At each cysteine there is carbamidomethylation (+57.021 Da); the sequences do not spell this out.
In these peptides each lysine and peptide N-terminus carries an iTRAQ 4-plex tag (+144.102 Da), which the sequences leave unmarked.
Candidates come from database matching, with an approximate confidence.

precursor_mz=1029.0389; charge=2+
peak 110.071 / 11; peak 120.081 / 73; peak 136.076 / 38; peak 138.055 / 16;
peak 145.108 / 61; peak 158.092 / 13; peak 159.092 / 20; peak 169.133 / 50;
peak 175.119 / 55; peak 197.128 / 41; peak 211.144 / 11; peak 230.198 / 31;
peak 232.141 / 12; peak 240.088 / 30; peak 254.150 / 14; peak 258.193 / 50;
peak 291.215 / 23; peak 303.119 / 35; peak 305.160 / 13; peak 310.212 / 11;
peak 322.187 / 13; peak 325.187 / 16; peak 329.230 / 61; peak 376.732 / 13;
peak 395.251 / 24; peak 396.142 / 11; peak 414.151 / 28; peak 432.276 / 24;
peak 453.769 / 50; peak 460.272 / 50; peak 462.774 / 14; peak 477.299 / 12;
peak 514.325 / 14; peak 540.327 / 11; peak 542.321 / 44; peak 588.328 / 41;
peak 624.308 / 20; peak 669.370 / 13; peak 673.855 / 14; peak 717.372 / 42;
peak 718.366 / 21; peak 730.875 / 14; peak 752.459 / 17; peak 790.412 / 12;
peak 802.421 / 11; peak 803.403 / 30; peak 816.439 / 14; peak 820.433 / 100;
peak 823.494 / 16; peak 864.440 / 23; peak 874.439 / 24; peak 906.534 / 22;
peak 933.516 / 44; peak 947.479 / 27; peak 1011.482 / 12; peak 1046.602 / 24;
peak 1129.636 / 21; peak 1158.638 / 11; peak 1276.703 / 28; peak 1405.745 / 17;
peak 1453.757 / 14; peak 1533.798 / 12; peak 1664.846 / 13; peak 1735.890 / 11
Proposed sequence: LAMQEFM(ox)ILPVGASSFR - secure
Monoisotopic mass: 2056.0607 Da | Mass error: +1.2 ppm | Matched intensity: 64% | Order not shown by the fragments: P10-V11, G12-S15
Interpreted peaks: y8 820.433; immonium F 120.081; b2 329.230; intact tag 145.108; y1 175.119; internal PV-CO 169.133; b1 258.193; b3 460.272; y9 933.516; b5 717.372; internal PV 197.128; b4 588.328; a1 230.198; y8-NH3 803.403; y12-CH4SO 1276.703; b7-CH4SO 947.479; y10 1046.602; a3 432.276; b6 864.440; y11-CH4SO 1129.636; y6 624.308; y13-CH4SO 1405.745; internal PVGA 325.187; internal PVG 254.150; y2-NH3 305.160; y1-NH3 158.092; y15-CH4SO 1664.846; y2 322.187; b7 1011.482; y14-CH4SO 1533.798; b15 1735.890; internal LP 211.144; y8-H2O 802.421; internal LPV 310.212

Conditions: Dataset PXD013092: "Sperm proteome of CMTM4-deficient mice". Species of origin: Mus musculus. Sample details: material: sperm; itraq mix: Cmtm4 knockout and wild type. Digestion of the proteins employed trypsin. Mass spectrometer: Q Exactive.